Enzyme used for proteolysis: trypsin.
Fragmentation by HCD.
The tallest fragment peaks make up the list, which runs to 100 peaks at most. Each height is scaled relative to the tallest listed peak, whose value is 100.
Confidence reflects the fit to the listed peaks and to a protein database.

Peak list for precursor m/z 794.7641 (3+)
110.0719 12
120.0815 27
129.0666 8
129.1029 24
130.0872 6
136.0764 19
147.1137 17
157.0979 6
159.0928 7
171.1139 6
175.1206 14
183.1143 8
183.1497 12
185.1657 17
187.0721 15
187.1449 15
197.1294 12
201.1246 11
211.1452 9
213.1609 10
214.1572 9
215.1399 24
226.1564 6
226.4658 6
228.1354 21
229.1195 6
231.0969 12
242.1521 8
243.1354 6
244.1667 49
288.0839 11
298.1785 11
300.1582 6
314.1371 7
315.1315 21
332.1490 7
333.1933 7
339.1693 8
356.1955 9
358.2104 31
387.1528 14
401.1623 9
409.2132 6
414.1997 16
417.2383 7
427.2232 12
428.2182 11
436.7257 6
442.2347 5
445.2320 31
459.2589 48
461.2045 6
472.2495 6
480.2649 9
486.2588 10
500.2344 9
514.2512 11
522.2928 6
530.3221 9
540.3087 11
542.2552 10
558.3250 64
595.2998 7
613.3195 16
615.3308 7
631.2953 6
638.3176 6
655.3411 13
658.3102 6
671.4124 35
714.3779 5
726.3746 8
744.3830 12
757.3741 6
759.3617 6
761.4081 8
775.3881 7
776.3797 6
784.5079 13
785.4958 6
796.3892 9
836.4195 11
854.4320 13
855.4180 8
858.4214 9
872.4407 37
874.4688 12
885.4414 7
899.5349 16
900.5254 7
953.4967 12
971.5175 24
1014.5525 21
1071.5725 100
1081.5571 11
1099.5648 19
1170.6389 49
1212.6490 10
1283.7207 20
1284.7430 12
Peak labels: 147.1137: y1 | 244.1667: y2 | 358.2104: y3 | 459.2589: y4 | 558.3250: y5 | 671.4124: y6 | 899.5349: y8 | 1014.5525: y9 | 1071.5725: y10 | 1170.6389: y11 | 1283.7207: y12 | 215.1399: b2 | 445.2320: b4 | 615.3308: b6 | 744.3830: b7 | 872.4407: b8 | 971.5175: b9 | 1099.5648: b10 | 1212.6490: b11 | 129.1029: y1-H2O | 130.0872: y1-NH3 | 226.1564: y2-H2O | 442.2347: y4-NH3 | 197.1294: b2-H2O | 298.1785: b3-H2O | 427.2232: b4-H2O | 540.3087: b5-H2O | 726.3746: b7-H2O | 854.4320: b8-H2O | 855.4180: b8-NH3 | 953.4967: b9-H2O | 1081.5571: b10-H2O | 187.1449: a2 | 417.2383: a4 | 157.0979: int VG | 171.1139: int IG | 183.1143: int VT-H2O | 185.1657: int IV-CO | 187.0721: int GE | 201.1246: int VT | 213.1609: int IV | 214.1572: int QI-CO | 228.1354: int QV | 229.1195: int DL | 231.0969: int TE | 242.1521: int QI | 243.1354: int EI | 288.0839: int GDD | 300.1582: int EIG | 314.1371: int TTE-H2O | 315.1315: int GEQ | 332.1490: int TTE | 356.1955: int QVQ | 387.1528: int VGDD | 414.1997: int GEQV | 428.2182: int IGEQ
Proposed peptides:
1. LTTEIGEQVQIVGDDLLVTNPK	very strong, 99%
Chemical formula: C104H176N26O37
Monoisotopic mass: 2381.2690 Da
Share of listed intensity explained: 71%
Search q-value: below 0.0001
Order not shown by the fragments: L1-T2, T3-E4, I5-G6, D15-L16